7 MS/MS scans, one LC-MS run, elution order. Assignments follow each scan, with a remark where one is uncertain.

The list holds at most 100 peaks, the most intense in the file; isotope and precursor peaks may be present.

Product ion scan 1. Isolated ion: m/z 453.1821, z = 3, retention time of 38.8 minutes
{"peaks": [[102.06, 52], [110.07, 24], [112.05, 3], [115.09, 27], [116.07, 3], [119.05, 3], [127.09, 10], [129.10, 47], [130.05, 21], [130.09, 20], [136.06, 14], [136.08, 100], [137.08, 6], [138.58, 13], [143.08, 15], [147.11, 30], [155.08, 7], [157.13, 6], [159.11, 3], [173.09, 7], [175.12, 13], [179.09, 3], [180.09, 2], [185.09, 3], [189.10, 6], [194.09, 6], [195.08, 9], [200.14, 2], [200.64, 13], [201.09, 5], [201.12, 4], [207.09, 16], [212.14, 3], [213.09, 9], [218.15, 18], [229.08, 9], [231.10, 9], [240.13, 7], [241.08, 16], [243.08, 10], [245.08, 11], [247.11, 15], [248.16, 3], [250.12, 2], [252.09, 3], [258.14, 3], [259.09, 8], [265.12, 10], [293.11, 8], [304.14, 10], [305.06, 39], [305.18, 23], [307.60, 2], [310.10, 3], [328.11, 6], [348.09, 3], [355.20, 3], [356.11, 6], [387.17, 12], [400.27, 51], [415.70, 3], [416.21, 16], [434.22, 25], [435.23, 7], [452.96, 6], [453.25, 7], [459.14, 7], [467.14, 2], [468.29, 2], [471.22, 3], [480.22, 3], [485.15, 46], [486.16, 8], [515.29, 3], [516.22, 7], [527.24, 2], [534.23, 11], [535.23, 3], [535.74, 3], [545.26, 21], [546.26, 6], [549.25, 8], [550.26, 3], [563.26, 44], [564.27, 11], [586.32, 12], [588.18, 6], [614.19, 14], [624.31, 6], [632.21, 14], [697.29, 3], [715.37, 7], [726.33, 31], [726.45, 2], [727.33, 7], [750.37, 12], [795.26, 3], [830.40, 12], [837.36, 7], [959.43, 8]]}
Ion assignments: 147.11: y(1) +K, 218.15: y(2) +A, 305.18: y(3) +S, 434.22: y(4) +E, 563.26: y(5) +E, 726.33: y(6) +Y, 527.24: y(9)^2+ +PTE, 305.06: b(2) +HS(ph), 252.09: b(4)^2+ +PT, 632.21: b(5) +E, 795.26: b(6) +Y, 129.10: y(1)-18, 130.09: y(1)-17, 200.14: y(2)-18, 201.12: y(2)-17, 416.21: y(4)-18, 545.26: y(5)-18, 837.36: y(7)-18, 207.09: b(2)-98, 304.14: b(3)-98, 485.15: b(4)-18, 243.08: b(4)-18^2+, 534.23: b(5)-98, 614.19: b(5)-18, 307.60: b(5)-18^2+, 697.29: b(6)-98, 213.09: internal-TE-18, 231.10: internal-TE, 241.08: internal-EE-18, 259.09: internal-EE, 265.12: internal-EY-28, 293.11: internal-EY, 102.06: imm. E, 110.07: imm. H, 136.08: imm. Y, 137.08: imm. Y isotope, 435.23: y(4) isotope, 486.16: b(4)-18 isotope, 535.23: b(5)-98 isotope, 546.26: y(5)-18 isotope, 564.27: y(5) isotope, 727.33: y(6) isotope
Top hit: HS(ph)PTEYEESAK - 99%
Modified residues: phosphorylation on S2 | Theoretical neutral mass: 1356.5235 Da | Share of listed intensity explained: 62% | Bonds covered: 8 of 10 | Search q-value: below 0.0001 | Neutral mass: 1356.524 Da
Looks chimeric with: AAEEEDEADPKR/3 at m/z 453.87, with 143.08: b(2), 175.12: y(1), 400.27: y(3), 515.29: y(4), 715.37: y(6), 830.40: y(7), 959.43: y(8)

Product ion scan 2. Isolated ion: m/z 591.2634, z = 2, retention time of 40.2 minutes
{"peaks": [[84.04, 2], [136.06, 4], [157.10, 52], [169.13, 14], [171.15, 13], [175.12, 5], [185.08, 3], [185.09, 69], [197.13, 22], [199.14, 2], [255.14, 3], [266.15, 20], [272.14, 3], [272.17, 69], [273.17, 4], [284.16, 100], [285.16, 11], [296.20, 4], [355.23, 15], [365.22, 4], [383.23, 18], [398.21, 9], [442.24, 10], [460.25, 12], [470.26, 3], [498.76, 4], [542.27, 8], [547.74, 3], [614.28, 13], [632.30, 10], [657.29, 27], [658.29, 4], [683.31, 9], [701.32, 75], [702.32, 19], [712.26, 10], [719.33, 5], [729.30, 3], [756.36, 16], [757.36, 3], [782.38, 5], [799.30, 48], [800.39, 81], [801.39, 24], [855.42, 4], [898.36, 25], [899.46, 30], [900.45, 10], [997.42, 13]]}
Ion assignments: 175.12: y(1) +R, 272.17: y(2) +P, 712.26: y(6), 799.30: y(7) +S, 898.36: y(8) +V, 997.42: y(9) +V, 547.74: y(10)^2+ +P, 185.09: b(2) +SP, 284.16: b(3) +V, 383.23: b(4) +V, 470.26: b(5) +S, 255.14: y(2)-17, 442.24: y(4)-98, 614.28: y(6)-98, 701.32: y(7)-98, 800.39: y(8)-98, 899.46: y(9)-98, 498.76: y(10)-98^2+, 266.15: b(3)-18, 365.22: b(4)-18, 157.10: a(2), 355.23: a(4), 542.27: precursor-98^2+, 169.13: internal-PV-28, 171.15: internal-VV-28, 197.13: internal-PV, 199.14: internal-VV, 296.20: internal-PVV, 273.17: y(2) isotope, 285.16: b(3) isotope, 702.32: y(7)-98 isotope
Top hit: SPVVSGDTS(ph)PR - 95%; or SPVVSGDT(ph)SPR - 5%
Modified residues: phosphorylation on S9 | Theoretical neutral mass: 1180.5125 Da | Share of listed intensity explained: 83% | Bonds covered: 7 of 10 | Neutral mass: 1180.512 Da

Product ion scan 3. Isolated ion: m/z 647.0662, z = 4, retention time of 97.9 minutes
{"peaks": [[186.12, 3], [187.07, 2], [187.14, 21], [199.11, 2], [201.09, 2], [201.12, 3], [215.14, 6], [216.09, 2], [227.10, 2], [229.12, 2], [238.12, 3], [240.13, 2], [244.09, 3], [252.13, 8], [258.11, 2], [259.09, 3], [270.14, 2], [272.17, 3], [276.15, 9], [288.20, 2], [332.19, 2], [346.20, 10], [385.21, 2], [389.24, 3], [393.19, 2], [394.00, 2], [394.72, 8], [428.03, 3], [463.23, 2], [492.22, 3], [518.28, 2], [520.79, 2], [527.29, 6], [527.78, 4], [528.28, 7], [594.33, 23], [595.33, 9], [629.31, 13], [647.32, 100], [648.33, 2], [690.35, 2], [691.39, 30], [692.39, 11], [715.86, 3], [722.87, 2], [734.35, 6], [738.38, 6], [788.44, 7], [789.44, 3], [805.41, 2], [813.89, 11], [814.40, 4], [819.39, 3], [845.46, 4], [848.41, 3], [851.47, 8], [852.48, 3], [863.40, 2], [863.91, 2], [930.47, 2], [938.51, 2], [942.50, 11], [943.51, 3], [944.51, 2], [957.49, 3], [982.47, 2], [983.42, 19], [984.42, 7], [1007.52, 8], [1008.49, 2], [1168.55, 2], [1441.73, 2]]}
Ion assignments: 272.17: y(2) +PR, 594.33: y(6), 691.39: y(7) +P, 346.20: y(7)^2+, 788.44: y(8) +P, 394.72: y(8)^2+, 845.46: y(9) +G, 942.50: y(10) +P, 258.11: b(3) +AAD, 527.29: b(5) +RL, 738.38: b(7) +PN, 851.47: b(8) +L, 938.51: b(9) +S, 1007.52: b(10)-98, 187.07: internal-AD, 201.09: internal-AE, 201.12: internal-LS, 252.13: internal-GPP, 595.33: y(6) isotope, 692.39: y(7) isotope, 789.44: y(8) isotope, 943.51: y(10) isotope
Top hit: AADRLPNLSS(ph)PSAEGPPGPPPGPAPR - 75%; or AADRLPNLSSPS(ph)AEGPPGPPPGPAPR - 10%; or AADRLPNLS(ph)SPSAEGPPGPPPGPAPR - 5%
Neutral mass: 2584.236 Da

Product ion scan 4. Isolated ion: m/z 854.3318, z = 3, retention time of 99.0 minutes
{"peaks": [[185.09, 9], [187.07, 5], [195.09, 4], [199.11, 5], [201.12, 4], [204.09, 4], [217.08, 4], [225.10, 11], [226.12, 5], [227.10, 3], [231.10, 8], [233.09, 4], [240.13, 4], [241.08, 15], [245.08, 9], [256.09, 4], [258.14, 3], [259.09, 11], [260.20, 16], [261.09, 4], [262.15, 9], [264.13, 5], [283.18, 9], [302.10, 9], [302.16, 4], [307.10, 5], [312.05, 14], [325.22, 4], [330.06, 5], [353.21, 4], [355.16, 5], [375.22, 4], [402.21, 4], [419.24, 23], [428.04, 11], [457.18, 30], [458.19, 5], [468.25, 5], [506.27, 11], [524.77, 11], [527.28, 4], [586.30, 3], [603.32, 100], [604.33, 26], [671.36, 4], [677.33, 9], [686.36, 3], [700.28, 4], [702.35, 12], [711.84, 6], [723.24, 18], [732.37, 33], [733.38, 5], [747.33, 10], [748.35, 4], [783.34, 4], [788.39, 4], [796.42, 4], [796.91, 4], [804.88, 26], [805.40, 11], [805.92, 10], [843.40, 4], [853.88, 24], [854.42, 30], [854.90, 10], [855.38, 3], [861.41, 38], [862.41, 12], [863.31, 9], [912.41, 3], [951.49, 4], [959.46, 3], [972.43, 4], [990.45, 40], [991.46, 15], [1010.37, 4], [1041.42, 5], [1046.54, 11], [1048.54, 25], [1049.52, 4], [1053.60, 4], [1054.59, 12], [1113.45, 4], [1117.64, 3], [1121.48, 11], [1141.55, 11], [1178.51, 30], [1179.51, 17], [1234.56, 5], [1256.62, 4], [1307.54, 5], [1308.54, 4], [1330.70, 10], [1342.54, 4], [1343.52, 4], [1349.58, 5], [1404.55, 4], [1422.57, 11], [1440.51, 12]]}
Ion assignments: 419.24: y(3) +PFR, 506.27: y(4) +S, 603.32: y(5) +P, 302.16: y(5)^2+, 732.37: y(6) +E, 861.41: y(7) +E, 990.45: y(8) +E, 1121.48: y(9) +M, 1178.51: y(10) +G, 1307.54: y(11) +E, 1422.57: y(12) +D, 225.10: b(2) +HS, 723.24: b(6), 402.21: y(3)-17, 586.30: y(5)-17, 843.40: y(7)-18, 972.43: y(8)-18, 457.18: b(4)-98, 783.34: b(8)-98, 863.31: b(8)-18, 1041.42: b(10)-98, 185.09: internal-PS, 187.07: internal-EG, 199.11: internal-EP-28, 217.08: internal-ED-28, 226.12: internal-PAG, 227.10: internal-EP, 231.10: internal-TE, 233.09: internal-ME-28, 241.08: internal-EE-18, 245.08: internal-ED, 259.09: internal-EE, 261.09: internal-ME, 302.10: internal-DEG, 604.33: y(5) isotope, 733.38: y(6) isotope, 862.41: y(7) isotope, 1179.51: y(10) isotope, 1308.54: y(11) isotope
Top hit: HSS(ph)YPAGTEEDEGMEEEPSPFR - 90%
Modified residues: phosphorylation on S3 | Theoretical neutral mass: 2559.9737 Da | Share of listed intensity explained: 54% | Bonds covered: 12 of 21 | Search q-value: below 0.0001 | Neutral mass: 2559.974 Da

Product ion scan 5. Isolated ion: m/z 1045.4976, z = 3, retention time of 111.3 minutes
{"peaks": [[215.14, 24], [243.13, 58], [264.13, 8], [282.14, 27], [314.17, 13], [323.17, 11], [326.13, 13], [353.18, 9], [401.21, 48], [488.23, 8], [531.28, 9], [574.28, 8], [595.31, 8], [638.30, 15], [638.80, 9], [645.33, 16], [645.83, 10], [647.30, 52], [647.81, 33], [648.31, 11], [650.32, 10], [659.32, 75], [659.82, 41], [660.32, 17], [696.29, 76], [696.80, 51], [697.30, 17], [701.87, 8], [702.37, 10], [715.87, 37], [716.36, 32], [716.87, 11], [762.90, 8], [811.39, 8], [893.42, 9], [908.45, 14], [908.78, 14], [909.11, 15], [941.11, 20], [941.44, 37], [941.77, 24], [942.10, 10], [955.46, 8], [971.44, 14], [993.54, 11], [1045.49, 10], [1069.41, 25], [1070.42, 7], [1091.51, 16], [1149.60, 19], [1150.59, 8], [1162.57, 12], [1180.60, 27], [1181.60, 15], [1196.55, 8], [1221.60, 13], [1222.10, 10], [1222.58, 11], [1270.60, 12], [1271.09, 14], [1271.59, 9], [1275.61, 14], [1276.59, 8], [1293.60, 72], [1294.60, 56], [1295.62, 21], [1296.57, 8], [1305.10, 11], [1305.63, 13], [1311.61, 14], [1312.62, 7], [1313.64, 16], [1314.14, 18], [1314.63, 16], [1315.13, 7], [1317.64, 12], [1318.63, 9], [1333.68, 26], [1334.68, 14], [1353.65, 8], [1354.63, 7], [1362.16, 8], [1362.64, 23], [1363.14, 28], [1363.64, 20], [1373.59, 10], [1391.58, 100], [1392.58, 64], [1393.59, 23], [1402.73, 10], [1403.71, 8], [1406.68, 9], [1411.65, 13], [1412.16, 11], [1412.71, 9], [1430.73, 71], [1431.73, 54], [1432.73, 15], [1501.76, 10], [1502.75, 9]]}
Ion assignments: 401.21: y(3) +PER, 1069.41: y(9), 1391.58: y(12) +PPQ, 696.29: y(12)^2+, 1270.60: y(24)^2+, 1362.64: y(26)^2+ +PS, 243.13: b(2) +LE, 314.17: b(3) +A, 595.31: b(6) +PPS, 971.44: y(9)-98, 1196.55: y(11)-98, 1293.60: y(12)-98, 1373.59: y(12)-18, 647.30: y(12)-98^2+, 1406.68: y(13)-98, 1221.60: y(24)-98^2+, 1305.10: y(25)-18^2+, 1313.64: y(26)-98^2+, 1362.16: y(27)-98^2+, 1275.61: b(26)-17^2+, 215.14: a(2), 1045.49: precursor^3+, 264.13: internal-PPS-18, 282.14: internal-PPS, 323.17: internal-PPQ, 353.18: internal-APPS, 647.81: y(12)-98^2+ isotope, 696.80: y(12)^2+ isotope, 697.30: y(12)^2+ 2nd isotope, 1222.10: y(24)-98^2+ isotope, 1271.09: y(24)^2+ isotope, 1271.59: y(24)^2+ 2nd isotope, 1294.60: y(12)-98 isotope, 1314.14: y(26)-98^2+ isotope, 1363.14: y(26)^2+ isotope, 1363.64: y(26)^2+ 2nd isotope, 1392.58: y(12) isotope, 1393.59: y(12) 2nd isotope
Top hit: LEAPPSPSLGSGLGTEHLPPQPTESSS(ph)PER - 45%; or LEAPPSPSLGSGLGTEHLPPQPTES(ph)SSPER - 35%; or LEAPPSPSLGSGLGTEHLPPQPTESS(ph)SPER - 10%
From protein: Capping protein, Arp2/3 and myosin-I linker protein 2 (CARMIL2, A0A1D5QSG7) | Neutral mass: 3133.471 Da

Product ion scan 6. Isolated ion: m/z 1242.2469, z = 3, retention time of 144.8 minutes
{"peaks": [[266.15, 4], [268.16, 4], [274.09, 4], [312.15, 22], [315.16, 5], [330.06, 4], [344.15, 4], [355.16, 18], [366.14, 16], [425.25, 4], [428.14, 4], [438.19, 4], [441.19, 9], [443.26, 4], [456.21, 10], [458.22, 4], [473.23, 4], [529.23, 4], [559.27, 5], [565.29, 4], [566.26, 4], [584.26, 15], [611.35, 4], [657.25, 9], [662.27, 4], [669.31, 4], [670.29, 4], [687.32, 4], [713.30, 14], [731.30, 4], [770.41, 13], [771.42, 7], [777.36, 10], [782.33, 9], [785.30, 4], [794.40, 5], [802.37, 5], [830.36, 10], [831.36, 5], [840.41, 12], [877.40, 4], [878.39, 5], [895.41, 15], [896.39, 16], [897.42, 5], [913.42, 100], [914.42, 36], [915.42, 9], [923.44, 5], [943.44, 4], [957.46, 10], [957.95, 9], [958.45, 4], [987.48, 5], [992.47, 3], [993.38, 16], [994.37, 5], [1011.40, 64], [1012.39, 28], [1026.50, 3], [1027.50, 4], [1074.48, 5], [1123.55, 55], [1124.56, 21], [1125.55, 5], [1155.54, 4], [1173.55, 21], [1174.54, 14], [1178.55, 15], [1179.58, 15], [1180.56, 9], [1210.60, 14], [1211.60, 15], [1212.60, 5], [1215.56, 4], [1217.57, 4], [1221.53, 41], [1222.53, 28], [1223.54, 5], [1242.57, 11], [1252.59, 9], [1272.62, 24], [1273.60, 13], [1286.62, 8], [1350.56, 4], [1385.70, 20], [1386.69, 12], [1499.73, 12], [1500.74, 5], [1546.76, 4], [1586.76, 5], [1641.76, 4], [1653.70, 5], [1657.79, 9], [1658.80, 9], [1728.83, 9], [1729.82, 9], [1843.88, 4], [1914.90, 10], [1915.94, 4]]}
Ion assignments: 428.14: y(3) +ES(ph)L, 657.25: y(5) +TQ, 785.30: y(6) +Q, 1011.40: y(8) +PE, 1221.53: y(10) +PL, 1350.56: y(11) +E, 1653.70: y(14) +TTT, 315.16: b(4), 443.26: b(5) +K, 611.35: b(7) +PA, 840.41: b(10) +GGD, 987.48: b(11) +F, 1173.55: b(13) +GE, 1272.62: b(14) +V, 1385.70: b(15) +L, 1499.73: b(16) +N, 1586.76: b(17) +S, 1657.79: b(18) +A, 1728.83: b(19) +A, 957.46: b(21)^2+ +NA, 1252.59: b(27)^2+, 458.22: y(4)-98, 559.27: y(5)-98, 687.32: y(6)-98, 913.42: y(8)-98, 993.38: y(8)-18, 994.37: y(8)-17, 1123.55: y(10)-98, 425.25: b(5)-18, 1026.50: b(12)-18, 1155.54: b(13)-18, 992.47: b(22)-17^2+, 1027.50: b(23)-18^2+, 1179.58: b(26)-17^2+, 344.15: internal-NSAA, 355.16: internal-PEQ, 456.21: internal-PEQT, 565.29: internal-PLPEQ, 584.26: internal-PEQTQ, 713.30: internal-PEQTQE, 914.42: y(8)-98 isotope, 915.42: y(8)-98 2nd isotope, 957.95: b(21)^2+ isotope, 958.45: b(21)^2+ 2nd isotope, 1012.39: y(8) isotope, 1124.56: y(10)-98 isotope, 1125.55: y(10)-98 2nd isotope, 1222.53: y(10) isotope, 1223.54: y(10) 2nd isotope, 1386.69: b(15) isotope, 1500.74: b(16) isotope, 1658.80: b(18) isotope, 1729.82: b(19) isotope
Top hit: VGGTKPAGGDFGEVLNSAANASATTTEPLPEQTQES(ph)L - 98%
Modified residues: phosphorylation on S36 | Theoretical neutral mass: 3723.7153 Da | Share of listed intensity explained: 68% | Bonds covered: 20 of 36 | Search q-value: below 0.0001 | Neutral mass: 3723.719 Da

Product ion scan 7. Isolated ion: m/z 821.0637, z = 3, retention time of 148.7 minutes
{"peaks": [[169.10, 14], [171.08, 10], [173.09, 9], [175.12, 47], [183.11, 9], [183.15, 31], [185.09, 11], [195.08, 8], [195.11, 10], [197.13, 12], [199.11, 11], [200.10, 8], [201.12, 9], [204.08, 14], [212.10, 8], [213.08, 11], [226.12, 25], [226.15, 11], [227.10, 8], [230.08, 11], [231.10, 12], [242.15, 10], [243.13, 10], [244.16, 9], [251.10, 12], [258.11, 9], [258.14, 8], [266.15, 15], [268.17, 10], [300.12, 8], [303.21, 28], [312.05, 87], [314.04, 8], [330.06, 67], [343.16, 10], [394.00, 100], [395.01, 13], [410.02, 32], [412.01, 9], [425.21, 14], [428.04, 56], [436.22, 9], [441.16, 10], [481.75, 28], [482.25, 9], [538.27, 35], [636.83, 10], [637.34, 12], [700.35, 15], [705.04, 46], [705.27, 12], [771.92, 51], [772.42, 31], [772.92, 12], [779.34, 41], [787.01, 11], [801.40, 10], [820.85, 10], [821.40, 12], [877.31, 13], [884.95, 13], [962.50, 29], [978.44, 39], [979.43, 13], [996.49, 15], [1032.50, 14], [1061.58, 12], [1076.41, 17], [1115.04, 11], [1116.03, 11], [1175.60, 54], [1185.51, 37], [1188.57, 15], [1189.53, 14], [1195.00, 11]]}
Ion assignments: 175.12: y(1) +R, 538.27: y(4) +PEH, 705.27: y(5) +S(ph), 877.31: y(7) +GD, 1076.41: y(9) +AQ, 258.14: b(2) +KE, 425.21: b(8)^2+, 962.50: b(9) +L, 481.75: b(9)^2+, 1061.58: b(10) +V, 1175.60: b(11) +N, 636.83: b(12)^2+ +P, 779.34: y(7)-98, 978.44: y(9)-98, 1188.57: y(11)-98, 482.25: b(9)^2+ isotope, 637.34: b(12)^2+ isotope, 979.43: y(9)-98 isotope
Top hit: KEHQPASALVNPLAQGDS(ph)PEHR - 90%
Modified residues: phosphorylation on S18 | Theoretical neutral mass: 2460.1547 Da | Share of listed intensity explained: 27% | Bonds covered: 11 of 21 | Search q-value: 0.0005 | Neutral mass: 2460.169 Da

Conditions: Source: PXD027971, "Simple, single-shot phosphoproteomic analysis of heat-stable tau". Organisms in this study: Macaca mulatta and Rattus norvegicus. Heat-stable (boiled, high salt, beta-mercaptoethanol) brain lysate; DTT or TCEP reduction, iodoacetamide alkylation, trypsin digestion, C18 desalting; total or TiO2-enriched phosphopeptides; nanoAcquity C18 140 min gradient, Q Exactive Plus, top-20 DDA HCD. Recorded for this sample: material: dorsolateral prefrontal cortex; time: 15.5 years of age; age group: young; extract: heat-stable fraction, TiO2 phosphopeptide enrichment. Proteins were cut into peptides with trypsin.